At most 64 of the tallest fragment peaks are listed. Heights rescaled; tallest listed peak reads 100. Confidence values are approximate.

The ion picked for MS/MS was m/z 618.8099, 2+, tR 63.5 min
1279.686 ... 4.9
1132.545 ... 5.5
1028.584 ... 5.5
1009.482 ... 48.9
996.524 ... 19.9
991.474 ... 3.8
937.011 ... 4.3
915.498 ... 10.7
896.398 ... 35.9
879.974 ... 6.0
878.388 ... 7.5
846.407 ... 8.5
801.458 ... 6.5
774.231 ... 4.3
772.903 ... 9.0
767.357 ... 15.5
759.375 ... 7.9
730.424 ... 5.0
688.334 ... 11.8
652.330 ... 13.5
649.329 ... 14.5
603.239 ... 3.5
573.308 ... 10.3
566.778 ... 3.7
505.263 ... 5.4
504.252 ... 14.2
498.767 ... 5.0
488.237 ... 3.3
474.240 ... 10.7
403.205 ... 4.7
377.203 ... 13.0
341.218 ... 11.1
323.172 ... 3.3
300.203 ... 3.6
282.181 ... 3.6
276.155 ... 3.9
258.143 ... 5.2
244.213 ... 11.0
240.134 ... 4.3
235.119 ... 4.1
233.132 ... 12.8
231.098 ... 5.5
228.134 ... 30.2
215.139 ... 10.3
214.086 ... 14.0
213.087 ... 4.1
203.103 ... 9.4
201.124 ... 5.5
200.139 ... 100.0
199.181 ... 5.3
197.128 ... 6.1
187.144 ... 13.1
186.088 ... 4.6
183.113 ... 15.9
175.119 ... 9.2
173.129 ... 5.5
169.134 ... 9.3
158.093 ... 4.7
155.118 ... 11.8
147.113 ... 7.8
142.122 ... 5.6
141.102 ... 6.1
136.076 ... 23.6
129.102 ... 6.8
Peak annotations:
- y1 +K, 147.113
- y2 +E, 276.155
- y3 +T, 377.203
- y4 +Q, 505.263
- y5 +F, 652.330
- y6 +D, 767.357
- y7 +E, 896.398
- y8 +L, 1009.482
- b2 +NL, 228.134
- b3 +L, 341.218
- y1-H2O, 129.102
- y2-H2O, 258.143
- y4-NH3, 488.237
- y7-H2O, 878.388
- y8-H2O, 991.474
- a2, 200.139
- int TE-CO, 203.103
- int TE-H2O, 213.087
- int TE, 231.098
Peptide candidates:
- NLLEDFQTEK	secure, 99%
Modifications: none | Precursor error: +1.5 ppm | Matched intensity: 47% | Bonds covered: 8 of 9 | Protein match: Glycoprotein FP21, putative (EHI_065310, B1N401) | Position in protein: 33-42 | Neutral mass: 1235.605 Da | Stretches of unproven order: N1-L2
Apparently also in the isolation window: ITEGSILTIHQNHLNALITGNGR [z=4] - y1 175.119, b2 215.139, y4 403.205, y5 504.252, y7 730.424, y8 801.458, y9 915.498, y10 1028.584, y12 1279.686

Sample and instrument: Species sampled: Entamoeba histolytica HM-1:IMSS. Sample details: strain: HM-1:IMSS; material: trophozoites; genotype: empty vector (pEhEx-HA mock); treatment: DSP crosslinking; medium: BIS medium; extract: anti-HA co-immunoprecipitation eluate. The digestion used trypsin. Instrument used: Orbitrap Fusion Lumos.